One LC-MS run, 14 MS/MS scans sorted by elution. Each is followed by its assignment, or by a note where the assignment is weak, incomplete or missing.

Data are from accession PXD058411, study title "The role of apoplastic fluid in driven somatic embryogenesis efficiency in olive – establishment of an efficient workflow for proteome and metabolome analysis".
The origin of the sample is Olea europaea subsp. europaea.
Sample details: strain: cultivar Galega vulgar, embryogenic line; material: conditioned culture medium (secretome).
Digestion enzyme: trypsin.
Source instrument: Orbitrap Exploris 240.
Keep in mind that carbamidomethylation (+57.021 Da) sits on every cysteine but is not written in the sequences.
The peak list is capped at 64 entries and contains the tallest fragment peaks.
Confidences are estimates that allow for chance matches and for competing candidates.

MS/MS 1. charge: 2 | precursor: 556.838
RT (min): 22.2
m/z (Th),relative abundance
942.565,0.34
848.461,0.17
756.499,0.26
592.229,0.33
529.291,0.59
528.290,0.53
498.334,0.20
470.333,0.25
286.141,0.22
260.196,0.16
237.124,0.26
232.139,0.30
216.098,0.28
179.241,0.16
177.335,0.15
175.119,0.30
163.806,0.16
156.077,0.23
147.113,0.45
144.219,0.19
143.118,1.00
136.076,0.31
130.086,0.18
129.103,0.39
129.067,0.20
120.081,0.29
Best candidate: GIDAGTKPILK
How sure: 95%
Competing matches: none found
Calculated mass: 1111.6601 Da | Intensity explained: 41% | Observed mass: 1111.661 Da
Labelled peaks:
129.10: y1-H2O
130.09: y1-NH3
143.12: a2
147.11: y1
260.20: y2
286.14: b3
470.33: y4
756.50: y7
942.57: y9

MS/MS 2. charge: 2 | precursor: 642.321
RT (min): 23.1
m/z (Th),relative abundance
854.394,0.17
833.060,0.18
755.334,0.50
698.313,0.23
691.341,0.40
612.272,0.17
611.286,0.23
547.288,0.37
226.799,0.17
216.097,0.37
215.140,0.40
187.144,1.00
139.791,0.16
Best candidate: TLTNVGSPGM[+15.9949]YK
How sure: 85%
Competing matches: other [15%]
Calculated mass: 1282.6227 Da | Intensity explained: 67% | Observed mass: 1282.627 Da
Labelled peaks:
187.14: a2
215.14: b2
216.10: int(TN)
611.29: y5
698.31: y6
755.33: y7
854.39: y8

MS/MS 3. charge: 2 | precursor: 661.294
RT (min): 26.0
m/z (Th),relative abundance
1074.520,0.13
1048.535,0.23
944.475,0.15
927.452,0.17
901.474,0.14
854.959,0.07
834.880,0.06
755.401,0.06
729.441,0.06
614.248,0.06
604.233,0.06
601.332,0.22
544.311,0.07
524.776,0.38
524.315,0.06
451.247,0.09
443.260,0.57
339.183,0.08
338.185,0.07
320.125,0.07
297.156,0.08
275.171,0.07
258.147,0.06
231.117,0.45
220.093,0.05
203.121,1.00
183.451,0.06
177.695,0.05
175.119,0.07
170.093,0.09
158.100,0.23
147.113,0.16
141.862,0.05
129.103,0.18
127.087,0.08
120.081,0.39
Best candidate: unknown
Observed mass: 1320.573 Da

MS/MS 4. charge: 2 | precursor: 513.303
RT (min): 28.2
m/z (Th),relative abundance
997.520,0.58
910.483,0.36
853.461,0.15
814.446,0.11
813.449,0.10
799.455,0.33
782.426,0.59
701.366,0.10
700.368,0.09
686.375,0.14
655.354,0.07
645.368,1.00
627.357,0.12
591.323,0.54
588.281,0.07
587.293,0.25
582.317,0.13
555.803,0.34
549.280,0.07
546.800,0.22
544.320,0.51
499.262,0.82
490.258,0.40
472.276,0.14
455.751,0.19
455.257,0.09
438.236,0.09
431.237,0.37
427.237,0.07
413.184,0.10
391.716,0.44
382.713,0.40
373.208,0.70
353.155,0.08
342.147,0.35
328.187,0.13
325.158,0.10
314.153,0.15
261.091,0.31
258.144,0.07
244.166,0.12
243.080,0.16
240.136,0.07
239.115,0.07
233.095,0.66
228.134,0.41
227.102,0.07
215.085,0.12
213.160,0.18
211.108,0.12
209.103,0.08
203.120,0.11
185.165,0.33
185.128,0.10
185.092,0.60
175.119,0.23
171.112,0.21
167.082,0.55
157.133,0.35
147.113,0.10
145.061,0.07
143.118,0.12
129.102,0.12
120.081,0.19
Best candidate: VIILGDGNPK
How sure: 45%
Competing matches: other [55%]
Observed mass: 1024.591 Da
Labelled peaks:
129.10: y1-H2O
147.11: y1
185.17: a2
213.16: b2
244.17: y2
455.26: y9-NH3²⁺
700.37: y7
813.45: y8

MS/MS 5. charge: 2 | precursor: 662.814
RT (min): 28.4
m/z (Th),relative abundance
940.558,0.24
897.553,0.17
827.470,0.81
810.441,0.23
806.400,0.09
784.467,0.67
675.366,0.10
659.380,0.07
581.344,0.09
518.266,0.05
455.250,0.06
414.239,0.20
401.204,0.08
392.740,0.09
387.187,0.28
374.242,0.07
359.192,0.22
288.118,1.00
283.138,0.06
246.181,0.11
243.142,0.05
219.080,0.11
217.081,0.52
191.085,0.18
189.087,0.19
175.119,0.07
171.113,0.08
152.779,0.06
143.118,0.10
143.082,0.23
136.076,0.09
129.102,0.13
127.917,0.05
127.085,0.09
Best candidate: unassigned
Observed mass: 1323.613 Da

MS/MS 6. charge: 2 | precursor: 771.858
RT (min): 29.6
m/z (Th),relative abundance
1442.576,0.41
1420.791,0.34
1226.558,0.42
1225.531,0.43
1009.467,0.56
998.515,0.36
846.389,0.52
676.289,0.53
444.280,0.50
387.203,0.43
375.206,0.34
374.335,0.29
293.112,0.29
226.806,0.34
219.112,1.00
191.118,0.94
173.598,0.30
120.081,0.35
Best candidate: AFVSEYAVNGDDAGK
How sure: 90%
Competing matches: none found
Calculated mass: 1541.6998 Da | Intensity explained: 54% | Observed mass: 1541.701 Da
Labelled peaks:
120.08: Imm-F
191.12: a2
219.11: b2
293.11: int(EY)
387.20: b4-H2O
676.29: y7
846.39: y9
1225.53: y12

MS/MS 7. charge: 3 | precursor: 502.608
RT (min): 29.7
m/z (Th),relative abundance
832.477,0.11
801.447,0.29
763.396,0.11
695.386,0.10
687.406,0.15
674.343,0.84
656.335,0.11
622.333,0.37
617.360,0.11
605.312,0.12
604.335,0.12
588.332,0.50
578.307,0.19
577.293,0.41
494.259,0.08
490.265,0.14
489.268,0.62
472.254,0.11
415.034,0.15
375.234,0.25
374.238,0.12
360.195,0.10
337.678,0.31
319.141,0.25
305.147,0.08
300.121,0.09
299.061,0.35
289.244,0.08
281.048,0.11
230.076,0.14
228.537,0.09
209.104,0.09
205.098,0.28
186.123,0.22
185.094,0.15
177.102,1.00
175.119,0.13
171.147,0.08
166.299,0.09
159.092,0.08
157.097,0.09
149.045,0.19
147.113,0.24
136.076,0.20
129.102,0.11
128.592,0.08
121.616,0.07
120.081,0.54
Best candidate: LNHLSGPLPSDISR
How sure: 95%
Competing matches: none found
Calculated mass: 1504.7998 Da | Intensity explained: 30% | Observed mass: 1504.802 Da
Labelled peaks:
175.12: y1
300.12: int(PSD)
337.68: y6²⁺
360.20: b7²⁺
375.23: y3
472.25: y4-H2O
490.27: y4
577.29: y5
605.31: b6-NH3
622.33: b6
656.34: y6-H2O
674.34: y6
832.48: b8

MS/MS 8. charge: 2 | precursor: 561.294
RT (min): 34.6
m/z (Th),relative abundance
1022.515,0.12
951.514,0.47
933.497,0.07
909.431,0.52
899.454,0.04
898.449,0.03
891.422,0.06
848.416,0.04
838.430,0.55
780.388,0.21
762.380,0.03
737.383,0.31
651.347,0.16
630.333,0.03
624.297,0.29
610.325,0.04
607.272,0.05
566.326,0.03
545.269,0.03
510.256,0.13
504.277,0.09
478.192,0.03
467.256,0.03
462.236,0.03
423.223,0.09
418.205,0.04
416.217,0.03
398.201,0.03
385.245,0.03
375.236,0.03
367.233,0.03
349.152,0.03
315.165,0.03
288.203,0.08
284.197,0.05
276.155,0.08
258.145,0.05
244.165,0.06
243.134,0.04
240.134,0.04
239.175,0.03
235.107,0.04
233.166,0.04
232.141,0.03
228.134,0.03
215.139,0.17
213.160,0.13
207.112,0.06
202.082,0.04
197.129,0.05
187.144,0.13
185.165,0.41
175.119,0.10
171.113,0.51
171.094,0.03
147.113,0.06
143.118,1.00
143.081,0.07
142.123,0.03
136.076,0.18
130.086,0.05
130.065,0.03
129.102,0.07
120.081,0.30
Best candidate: VLEEFSEIR
How sure: 98%
Competing matches: none found
Calculated mass: 1120.5764 Da | Intensity explained: 29% | Observed mass: 1120.573 Da
Labelled peaks:
120.08: Imm-F
175.12: y1
185.17: a2
213.16: b2
288.20: y2
504.28: y4
651.35: y5
762.38: y6-H2O
780.39: y6
891.42: y7-H2O
909.43: y7
1022.52: y8

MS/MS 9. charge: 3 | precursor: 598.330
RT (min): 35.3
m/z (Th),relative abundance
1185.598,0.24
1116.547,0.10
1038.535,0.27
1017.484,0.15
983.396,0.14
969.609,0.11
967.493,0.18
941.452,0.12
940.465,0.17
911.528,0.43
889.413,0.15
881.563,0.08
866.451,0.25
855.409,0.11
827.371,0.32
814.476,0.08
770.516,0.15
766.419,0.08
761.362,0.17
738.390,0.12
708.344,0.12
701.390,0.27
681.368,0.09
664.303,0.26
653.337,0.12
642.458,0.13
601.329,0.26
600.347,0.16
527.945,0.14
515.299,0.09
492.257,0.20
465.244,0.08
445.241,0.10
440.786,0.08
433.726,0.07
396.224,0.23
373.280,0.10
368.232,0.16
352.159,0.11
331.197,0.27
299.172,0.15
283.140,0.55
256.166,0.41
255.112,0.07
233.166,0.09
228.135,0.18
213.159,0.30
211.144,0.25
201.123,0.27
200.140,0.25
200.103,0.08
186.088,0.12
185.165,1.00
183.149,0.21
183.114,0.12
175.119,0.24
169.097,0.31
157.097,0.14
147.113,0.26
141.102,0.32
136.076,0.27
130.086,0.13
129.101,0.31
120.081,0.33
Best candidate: LVPANIFATGAGHVNPSK
How sure: 99%
Competing matches: none found
Calculated mass: 1791.9632 Da | Intensity explained: 40% | Observed mass: 1791.968 Da
Labelled peaks:
120.08: Imm-F
129.10: y1-H2O
130.09: y1-NH3
147.11: y1
157.10: y3-H2O²⁺
185.17: a2
186.09: int(GAG)
213.16: b2
283.14: int(PAN)
299.17: int(ANI)
331.20: y3
396.22: int(PANI)
433.73: y9²⁺
445.24: y4
681.37: y6
738.39: y7
866.45: y9
967.49: y10
1038.54: y11
1185.60: y12

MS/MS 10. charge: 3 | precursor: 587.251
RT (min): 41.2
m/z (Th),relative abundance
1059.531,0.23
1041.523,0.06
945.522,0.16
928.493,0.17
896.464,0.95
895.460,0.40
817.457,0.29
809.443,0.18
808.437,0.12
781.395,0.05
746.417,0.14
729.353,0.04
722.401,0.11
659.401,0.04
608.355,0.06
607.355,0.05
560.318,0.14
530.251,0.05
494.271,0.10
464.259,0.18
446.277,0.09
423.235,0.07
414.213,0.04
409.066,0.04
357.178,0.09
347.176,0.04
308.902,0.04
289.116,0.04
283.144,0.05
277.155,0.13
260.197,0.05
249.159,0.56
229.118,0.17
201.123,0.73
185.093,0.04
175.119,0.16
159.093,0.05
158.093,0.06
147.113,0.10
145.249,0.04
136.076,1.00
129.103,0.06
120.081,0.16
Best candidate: no peptide assigned
Observed mass: 1758.731 Da
Seems to contain ions of: LYSSNLATFR (2+, m/z 586.31): y1 175.12, b2 277.16, y3 423.24, y4 494.27, y5 607.36, y7 808.44, y8 895.46

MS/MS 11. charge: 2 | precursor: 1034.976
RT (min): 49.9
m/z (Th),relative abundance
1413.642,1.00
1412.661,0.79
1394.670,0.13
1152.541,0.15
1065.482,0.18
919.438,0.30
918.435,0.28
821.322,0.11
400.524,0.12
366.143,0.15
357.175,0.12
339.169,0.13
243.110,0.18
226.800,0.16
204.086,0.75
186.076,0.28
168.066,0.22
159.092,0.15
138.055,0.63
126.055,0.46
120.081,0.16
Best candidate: EVQNWPYSFPASEDFPR
How sure: 90%
Competing matches: none found
Calculated mass: 2067.9327 Da | Intensity explained: 35% | Observed mass: 2067.937 Da
Labelled peaks:
120.08: Imm-F
159.09: Imm-W
339.17: b3-H2O
357.18: b3
918.44: y8
919.44: y8 13C
1065.48: y9
1152.54: y10
1412.66: y12

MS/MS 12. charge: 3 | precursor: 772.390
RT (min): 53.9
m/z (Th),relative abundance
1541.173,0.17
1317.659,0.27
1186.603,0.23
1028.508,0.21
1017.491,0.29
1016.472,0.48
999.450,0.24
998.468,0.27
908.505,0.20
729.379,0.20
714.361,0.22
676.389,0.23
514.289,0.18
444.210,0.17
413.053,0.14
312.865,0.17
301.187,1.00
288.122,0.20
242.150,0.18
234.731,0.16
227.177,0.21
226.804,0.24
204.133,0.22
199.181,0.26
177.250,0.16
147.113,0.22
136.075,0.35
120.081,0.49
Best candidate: QLLGETMNEIASEAVNSNLPGK
How sure: 90%
Competing matches: none found
Calculated mass: 2314.1475 Da | Intensity explained: 48% | Observed mass: 2314.148 Da
Labelled peaks:
147.11: y1
199.18: int(LL-CO)
204.13: y2
227.18: int(LL)
242.15: b2
301.19: y3
998.47: b9-H2O
999.45: b9-NH3
1016.47: b9
1028.51: y20-H2O²⁺
1186.60: y12

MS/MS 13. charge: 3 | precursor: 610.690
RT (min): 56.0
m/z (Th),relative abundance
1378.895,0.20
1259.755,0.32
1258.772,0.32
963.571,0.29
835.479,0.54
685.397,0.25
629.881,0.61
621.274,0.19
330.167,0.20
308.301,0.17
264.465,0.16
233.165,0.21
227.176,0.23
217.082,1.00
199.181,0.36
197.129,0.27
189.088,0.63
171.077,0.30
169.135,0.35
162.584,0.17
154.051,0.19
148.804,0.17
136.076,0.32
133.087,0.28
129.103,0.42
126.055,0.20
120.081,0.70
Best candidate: SELIEPVVKPMLSFLK
How sure: 90%
Competing matches: none found
Calculated mass: 1829.0372 Da | Intensity explained: 68% | Observed mass: 1829.048 Da
Labelled peaks:
120.08: Imm-F
129.10: y1-H2O
169.14: int(PV-CO)
189.09: a2
197.13: int(PV)
199.18: int(LI-CO)
217.08: b2
227.18: int(LI)
330.17: b3
629.88: y11²⁺
685.40: y12-H2O²⁺
835.48: y7
963.57: y8
1258.77: y11

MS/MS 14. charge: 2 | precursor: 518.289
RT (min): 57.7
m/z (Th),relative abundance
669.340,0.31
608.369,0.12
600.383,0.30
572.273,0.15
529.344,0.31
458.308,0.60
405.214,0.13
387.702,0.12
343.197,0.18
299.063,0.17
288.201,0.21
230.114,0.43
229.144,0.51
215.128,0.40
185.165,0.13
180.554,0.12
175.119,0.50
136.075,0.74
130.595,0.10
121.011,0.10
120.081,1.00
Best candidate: unknown
Observed mass: 1034.563 Da